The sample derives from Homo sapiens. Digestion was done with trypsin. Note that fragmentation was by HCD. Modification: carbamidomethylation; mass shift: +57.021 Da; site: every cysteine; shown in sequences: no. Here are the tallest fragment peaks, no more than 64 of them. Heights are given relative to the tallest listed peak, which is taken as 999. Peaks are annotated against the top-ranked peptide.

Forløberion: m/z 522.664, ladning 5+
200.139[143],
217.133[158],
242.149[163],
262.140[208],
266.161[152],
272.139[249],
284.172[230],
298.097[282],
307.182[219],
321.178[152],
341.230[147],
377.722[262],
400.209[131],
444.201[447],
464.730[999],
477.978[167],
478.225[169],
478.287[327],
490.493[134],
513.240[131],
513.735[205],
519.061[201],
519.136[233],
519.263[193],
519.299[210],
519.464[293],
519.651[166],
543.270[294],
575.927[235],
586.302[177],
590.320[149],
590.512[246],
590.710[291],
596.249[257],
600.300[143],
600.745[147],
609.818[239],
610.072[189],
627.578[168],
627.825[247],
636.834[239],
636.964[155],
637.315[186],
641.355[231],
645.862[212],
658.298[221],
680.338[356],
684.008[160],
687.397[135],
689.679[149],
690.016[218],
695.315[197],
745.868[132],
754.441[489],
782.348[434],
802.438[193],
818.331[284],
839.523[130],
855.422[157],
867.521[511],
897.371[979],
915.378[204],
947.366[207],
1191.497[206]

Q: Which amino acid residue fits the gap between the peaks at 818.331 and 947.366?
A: Peak-to-peak difference 129.035; matches glutamate (E), residue mass 129.043.

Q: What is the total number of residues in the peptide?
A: 21 residues in total.

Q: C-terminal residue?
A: K (lysine).

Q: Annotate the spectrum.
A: y2-H2O 266.161; y4 2+ 272.139; y2 284.172; b5 2+ 321.178; b3 341.230; b6 2+ 377.722; y3 444.201; b4 478.287; prec-H2O 5+ 519.061; prec-NH3 5+ 519.263; prec-NH3 5+ isotope 519.464; y4 543.270; y9 2+ 596.249; b5 641.355; b11 2+ 645.862; y5 658.298; b17 3+ 689.679; b17 3+ isotope 690.016; b6 754.441; y6 818.331; a7 839.523; b7 867.521; y7 947.366; y9 1191.497

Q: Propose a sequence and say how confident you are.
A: LARHYLIHTGQKPFECDVCHK, probability 0.99

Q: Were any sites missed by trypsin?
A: Total missed: 1 (after R3).

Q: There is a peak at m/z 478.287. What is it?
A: That peak, m/z 478.287, is b4: the first 4 residues (LARH), charge 1+.